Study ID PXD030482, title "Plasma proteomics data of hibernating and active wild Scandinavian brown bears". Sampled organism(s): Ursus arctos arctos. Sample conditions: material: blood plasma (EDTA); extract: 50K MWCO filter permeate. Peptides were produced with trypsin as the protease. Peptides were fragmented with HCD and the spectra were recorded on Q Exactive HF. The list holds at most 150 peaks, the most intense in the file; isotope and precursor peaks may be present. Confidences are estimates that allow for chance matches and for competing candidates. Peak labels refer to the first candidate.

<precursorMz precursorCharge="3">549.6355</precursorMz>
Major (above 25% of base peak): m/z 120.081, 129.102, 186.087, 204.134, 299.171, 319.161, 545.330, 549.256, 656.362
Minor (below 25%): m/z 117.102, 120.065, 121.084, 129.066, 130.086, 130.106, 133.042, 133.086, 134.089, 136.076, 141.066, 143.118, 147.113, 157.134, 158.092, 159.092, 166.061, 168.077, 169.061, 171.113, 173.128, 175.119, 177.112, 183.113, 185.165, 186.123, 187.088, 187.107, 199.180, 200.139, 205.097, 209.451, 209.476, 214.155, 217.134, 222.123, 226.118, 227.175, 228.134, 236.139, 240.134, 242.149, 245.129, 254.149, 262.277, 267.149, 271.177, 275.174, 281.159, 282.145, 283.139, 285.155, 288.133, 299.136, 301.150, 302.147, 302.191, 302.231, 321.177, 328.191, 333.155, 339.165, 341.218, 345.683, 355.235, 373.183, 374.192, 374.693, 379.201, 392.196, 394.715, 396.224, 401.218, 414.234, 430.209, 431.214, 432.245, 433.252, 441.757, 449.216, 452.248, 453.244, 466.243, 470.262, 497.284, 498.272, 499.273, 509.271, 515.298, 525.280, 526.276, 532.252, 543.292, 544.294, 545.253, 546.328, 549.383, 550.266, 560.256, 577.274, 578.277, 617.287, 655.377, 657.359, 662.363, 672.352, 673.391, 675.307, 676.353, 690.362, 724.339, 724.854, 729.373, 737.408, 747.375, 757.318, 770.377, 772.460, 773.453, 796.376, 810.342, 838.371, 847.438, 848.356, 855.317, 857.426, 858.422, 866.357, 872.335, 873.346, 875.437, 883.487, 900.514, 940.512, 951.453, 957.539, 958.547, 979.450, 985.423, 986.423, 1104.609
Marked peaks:
120.08 → immonium F
121.08 → immonium F+i
129.10 → y1-H2O
130.09 → y1-NH3
130.11 → y1-H2O+i
143.12 → internal-GI-CO
147.11 → y1
158.09 → a2
168.08 → b2-H2O
169.06 → b2-NH3
171.11 → internal-GI
186.09 → b2
186.12 → y2-H2O
187.09 → b2+i
187.11 → y2-NH3
199.18 → internal-LL-CO
200.14 → internal-QV-CO
204.13 → y2
205.10 → internal-FG
214.16 → internal-QL-CO
217.13 → internal-PF-CO
227.18 → internal-LL
228.13 → internal-QV
242.15 → internal-QL
245.13 → internal-PF
271.18 → a3
281.16 → b3-H2O
282.15 → b3-NH3
285.16 → internal-GQV
299.17 → b3
301.15 → y3-H2O
319.16 → y3
328.19 → y6-H2O^2
333.16 → internal-FGQ
341.22 → internal-VQL
355.24 → internal-QLL
379.20 → b4-NH3
392.20 → internal-PFF
396.22 → b4
414.23 → y4-H2O
432.25 → y4
433.25 → y4+i
441.76 → y8-H2O^2
449.22 → internal-PFFG
470.26 → y9-H2O^2
515.30 → a5
525.28 → b5-H2O
543.29 → b5
544.29 → b5+i
545.33 → y5
577.27 → internal-PFFGQ
578.28 → internal-PFFGQ+i
655.38 → y6-H2O
656.36 → y6-NH3
657.36 → y6-NH3+i
662.36 → a6
672.35 → b6-H2O
673.39 → y6
690.36 → b6
729.37 → b7-H2O
747.38 → b7
772.46 → y7
857.43 → b8-H2O
858.42 → b8-H2O+i
875.44 → b8
883.49 → y8-NH3
900.51 → y8
940.51 → y9-NH3
957.54 → y9
958.55 → y9+i
1104.61 → y10
First choice: QGIPFFGQVQLLDGK (very high)
Chemical formula: C77H119N19O21
Theoretical neutral mass: 1645.8828 Da
Share of listed intensity explained: 65%
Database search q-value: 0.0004
Order taken from the database: Q1-G2